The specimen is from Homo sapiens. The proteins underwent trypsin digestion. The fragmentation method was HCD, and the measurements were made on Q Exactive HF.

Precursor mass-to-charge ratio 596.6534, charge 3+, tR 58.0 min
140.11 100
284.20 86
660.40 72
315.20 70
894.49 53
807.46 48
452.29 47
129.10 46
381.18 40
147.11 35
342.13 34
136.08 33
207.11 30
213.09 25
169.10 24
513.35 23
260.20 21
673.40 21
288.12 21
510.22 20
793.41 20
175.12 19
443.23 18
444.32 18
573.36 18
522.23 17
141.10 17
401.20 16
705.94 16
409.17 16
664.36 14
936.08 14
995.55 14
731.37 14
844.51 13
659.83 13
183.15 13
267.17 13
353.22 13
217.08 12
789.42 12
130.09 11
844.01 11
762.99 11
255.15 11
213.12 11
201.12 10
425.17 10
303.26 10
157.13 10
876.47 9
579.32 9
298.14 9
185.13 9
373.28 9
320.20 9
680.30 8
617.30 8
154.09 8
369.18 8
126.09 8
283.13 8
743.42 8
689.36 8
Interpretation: VK[+56.0262]PAPDETSFSEALLK (confidence 85%) or something else (confidence 15%)
Modified residues: propionylation on K2
Formula: C81H130N18O27
Precursor error: +1.7 ppm
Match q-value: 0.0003
Protein match: Interleukin enhancer-binding factor 2 (ILF2, Q12905)
Location: 44-59
Neutral mass: 1786.938 Da
Stretches of unproven order: V1-K2, P3-A4, P5-D6
Peaks accounted for: 129.10 -> y(1)-H2O | 130.09 -> y(1)-NH3 | 147.11 -> y(1) | 260.20 -> y(2) | 267.17 -> b(2)-NH3 | 284.20 -> b(2) | 288.12 -> internal SEA | 342.13 -> internal PDE | 353.22 -> internal K[+56.0262]PA | 373.28 -> y(3) | 381.18 -> internal PAPD | 401.20 -> internal SEAL | 444.32 -> y(4) | 452.29 -> b(4) | 510.22 -> internal PAPDE | 573.36 -> y(5) | 659.83 -> y(12)-H2O(2+) | 660.40 -> y(6) | 664.36 -> b(6) | 793.41 -> b(7) | 807.46 -> y(7) | 894.49 -> y(8) | 995.55 -> y(9)